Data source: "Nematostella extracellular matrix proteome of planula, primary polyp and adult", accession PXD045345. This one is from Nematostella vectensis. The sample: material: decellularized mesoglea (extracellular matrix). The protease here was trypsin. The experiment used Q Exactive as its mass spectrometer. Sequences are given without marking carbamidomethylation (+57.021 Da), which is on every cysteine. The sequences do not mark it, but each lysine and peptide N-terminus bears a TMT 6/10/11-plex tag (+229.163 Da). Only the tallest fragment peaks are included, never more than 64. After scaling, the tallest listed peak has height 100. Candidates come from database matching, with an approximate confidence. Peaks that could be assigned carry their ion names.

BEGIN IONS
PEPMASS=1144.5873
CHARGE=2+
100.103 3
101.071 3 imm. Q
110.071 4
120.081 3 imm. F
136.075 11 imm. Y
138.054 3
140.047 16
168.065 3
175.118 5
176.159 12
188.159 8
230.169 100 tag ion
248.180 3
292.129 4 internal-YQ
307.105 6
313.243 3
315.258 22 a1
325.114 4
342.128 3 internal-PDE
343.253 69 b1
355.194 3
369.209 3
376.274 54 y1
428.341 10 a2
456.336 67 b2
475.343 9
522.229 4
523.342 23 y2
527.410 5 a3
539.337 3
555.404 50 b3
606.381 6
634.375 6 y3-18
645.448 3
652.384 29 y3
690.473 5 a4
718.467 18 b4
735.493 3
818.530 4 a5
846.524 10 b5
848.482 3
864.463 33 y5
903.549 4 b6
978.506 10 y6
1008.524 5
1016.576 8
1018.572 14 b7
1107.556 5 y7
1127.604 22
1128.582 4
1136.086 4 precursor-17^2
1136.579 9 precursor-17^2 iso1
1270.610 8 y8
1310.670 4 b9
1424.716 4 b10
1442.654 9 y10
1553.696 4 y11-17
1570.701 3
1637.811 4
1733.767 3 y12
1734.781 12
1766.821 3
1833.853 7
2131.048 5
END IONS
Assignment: LIVYQGDYENPDEFK 90%
PTMs: only the fixed ones
Error: -7.8 ppm
Matched intensity: 77%
Backbone bonds with an ion: 13 of 14
Observed mass: 2287.160 Da
Termini: one end was not made by the enzyme
Stretches of unproven order: P11-D12